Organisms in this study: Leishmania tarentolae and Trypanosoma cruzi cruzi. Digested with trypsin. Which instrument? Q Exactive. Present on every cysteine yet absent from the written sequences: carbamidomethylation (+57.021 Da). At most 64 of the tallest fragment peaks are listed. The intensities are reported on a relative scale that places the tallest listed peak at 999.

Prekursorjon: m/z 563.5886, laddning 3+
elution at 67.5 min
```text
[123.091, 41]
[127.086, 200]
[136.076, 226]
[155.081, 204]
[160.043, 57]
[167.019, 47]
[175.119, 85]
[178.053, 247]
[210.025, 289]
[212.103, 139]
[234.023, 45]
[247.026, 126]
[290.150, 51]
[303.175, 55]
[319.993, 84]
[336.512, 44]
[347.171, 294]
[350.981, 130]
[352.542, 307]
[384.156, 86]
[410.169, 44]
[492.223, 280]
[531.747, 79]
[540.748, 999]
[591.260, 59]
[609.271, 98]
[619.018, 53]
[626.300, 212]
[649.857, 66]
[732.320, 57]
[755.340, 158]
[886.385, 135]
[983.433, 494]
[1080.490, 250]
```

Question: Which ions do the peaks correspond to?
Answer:
175.119	y1 +R
303.175	y2 +Q
626.300	y5 +GEH
755.340	y6 +E
886.385	y7 +M
983.433	y8 +P
492.223	y8 2+
1080.490	y9 +P
540.748	y9 2+
155.081	b2 +GP
212.103	b3 +G
609.271	b6 +YYA
531.747	y9-H2O 2+
591.260	b6-H2O
127.086	a2
384.156	int(GYY)
136.076	immonium Y

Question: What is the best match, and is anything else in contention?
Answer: GPGYYAPPMEGEHQR - 0.99

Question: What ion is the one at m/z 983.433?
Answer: The peak at m/z 983.433 belongs to y8, i.e. the last 8 residues (PMEGEHQR), charge 1+.

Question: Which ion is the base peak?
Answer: Assignment for m/z 540.748: y9 2+, i.e. the last 9 residues (PPMEGEHQR), charge 2+.

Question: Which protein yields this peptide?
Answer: Mitochondrial RNA binding protein 1 (C4B63_28g112, A0A2V2VBZ1, Trypanosoma cruzi), residues 718 to 732; number of other genes with the same peptide: 3.

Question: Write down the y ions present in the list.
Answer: y1, y2, y5, y6, y7, y8 and y9.